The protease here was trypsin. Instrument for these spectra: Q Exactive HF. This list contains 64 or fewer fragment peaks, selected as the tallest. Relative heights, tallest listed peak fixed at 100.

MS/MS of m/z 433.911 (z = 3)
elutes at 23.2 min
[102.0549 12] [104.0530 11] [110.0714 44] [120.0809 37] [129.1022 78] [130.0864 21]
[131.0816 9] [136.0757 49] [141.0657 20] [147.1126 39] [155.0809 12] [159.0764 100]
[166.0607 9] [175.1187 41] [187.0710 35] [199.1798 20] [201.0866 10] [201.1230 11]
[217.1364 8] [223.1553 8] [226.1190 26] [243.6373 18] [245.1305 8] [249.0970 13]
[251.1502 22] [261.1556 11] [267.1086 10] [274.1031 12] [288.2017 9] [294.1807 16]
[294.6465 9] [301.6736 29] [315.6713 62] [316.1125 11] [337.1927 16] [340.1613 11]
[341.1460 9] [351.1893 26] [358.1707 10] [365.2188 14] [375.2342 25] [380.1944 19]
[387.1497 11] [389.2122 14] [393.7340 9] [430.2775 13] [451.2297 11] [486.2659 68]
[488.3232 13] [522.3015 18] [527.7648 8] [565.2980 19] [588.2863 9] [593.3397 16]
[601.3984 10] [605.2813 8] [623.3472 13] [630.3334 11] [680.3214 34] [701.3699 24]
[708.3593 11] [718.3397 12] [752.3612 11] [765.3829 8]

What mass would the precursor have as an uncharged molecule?
1298.711 Da, obtained as 3 × (m/z − 1.00728).

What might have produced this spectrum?
LHELHAIPGANK [confident, 99%]

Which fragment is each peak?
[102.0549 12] [E immonium] [104.0530 11] [?] [110.0714 44] [H immonium] [120.0809 37] [?] [129.1022 78] [y1-H2O] [130.0864 21] [y1-NH3]
[131.0816 9] [y2^2] [136.0757 49] [?] [141.0657 20] [?] [147.1126 39] [y1] [155.0809 12] [?] [159.0764 100] [?]
[166.0607 9] [?] [175.1187 41] [?] [187.0710 35] [?] [199.1798 20] [?] [201.0866 10] [?] [201.1230 11] [?]
[217.1364 8] [?] [223.1553 8] [a2] [226.1190 26] [internal-PGA] [243.6373 18] [y5^2] [245.1305 8] [?] [249.0970 13] [?]
[251.1502 22] [b2] [261.1556 11] [y2] [267.1086 10] [?] [274.1031 12] [?] [288.2017 9] [?] [294.1807 16] [?]
[294.6465 9] [?] [301.6736 29] [?] [315.6713 62] [b5^2] [316.1125 11] [?] [337.1927 16] [?] [340.1613 11] [internal-PGAN]
[341.1460 9] [?] [351.1893 26] [b6^2] [358.1707 10] [?] [365.2188 14] [?] [375.2342 25] [?] [380.1944 19] [b3]
[387.1497 11] [?] [389.2122 14] [y4] [393.7340 9] [?] [430.2775 13] [?] [451.2297 11] [internal-ELHA] [486.2659 68] [y5]
[488.3232 13] [?] [522.3015 18] [?] [527.7648 8] [?] [565.2980 19] [?] [588.2863 9] [?] [593.3397 16] [?]
[601.3984 10] [?] [605.2813 8] [?] [623.3472 13] [?] [630.3334 11] [b5] [680.3214 34] [?] [701.3699 24] [b6]
[708.3593 11] [?] [718.3397 12] [?] [752.3612 11] [?] [765.3829 8] [?]

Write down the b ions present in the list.
b2, b3, b5 and b6.

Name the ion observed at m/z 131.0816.
At m/z 131.0816 the ion is y2^2, which denotes the last 2 residues (NK), charge 2+.